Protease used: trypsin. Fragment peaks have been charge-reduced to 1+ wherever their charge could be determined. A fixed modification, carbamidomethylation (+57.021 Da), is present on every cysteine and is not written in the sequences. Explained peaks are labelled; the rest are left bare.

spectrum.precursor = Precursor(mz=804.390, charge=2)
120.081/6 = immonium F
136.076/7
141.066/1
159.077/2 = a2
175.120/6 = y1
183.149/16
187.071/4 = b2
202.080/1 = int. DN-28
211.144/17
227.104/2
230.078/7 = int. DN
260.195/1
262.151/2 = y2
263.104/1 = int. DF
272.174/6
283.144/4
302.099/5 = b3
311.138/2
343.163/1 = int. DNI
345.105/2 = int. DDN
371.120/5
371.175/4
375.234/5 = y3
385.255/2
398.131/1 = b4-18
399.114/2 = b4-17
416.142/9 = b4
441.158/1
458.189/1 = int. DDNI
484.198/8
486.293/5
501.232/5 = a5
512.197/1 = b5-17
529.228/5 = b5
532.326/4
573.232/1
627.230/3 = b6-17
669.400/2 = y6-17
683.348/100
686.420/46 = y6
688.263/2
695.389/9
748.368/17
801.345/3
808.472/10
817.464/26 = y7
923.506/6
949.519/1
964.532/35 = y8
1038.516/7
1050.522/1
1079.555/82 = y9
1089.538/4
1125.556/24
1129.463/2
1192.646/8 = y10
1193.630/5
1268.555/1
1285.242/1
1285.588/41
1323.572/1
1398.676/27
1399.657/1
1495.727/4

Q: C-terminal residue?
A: Arginine [R].

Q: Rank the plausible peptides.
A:
- ADDNIDFMPTILSR, probability 0.99

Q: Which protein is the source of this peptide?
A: DNA replication licensing factor MCM5 (SFRICE_003253, A0A2H1W380, Spodoptera frugiperda), residues 494 to 507; number of other genes with the same peptide: 2.

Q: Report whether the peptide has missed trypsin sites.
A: None present.

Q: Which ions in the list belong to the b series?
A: b2, b3, b4 and b5.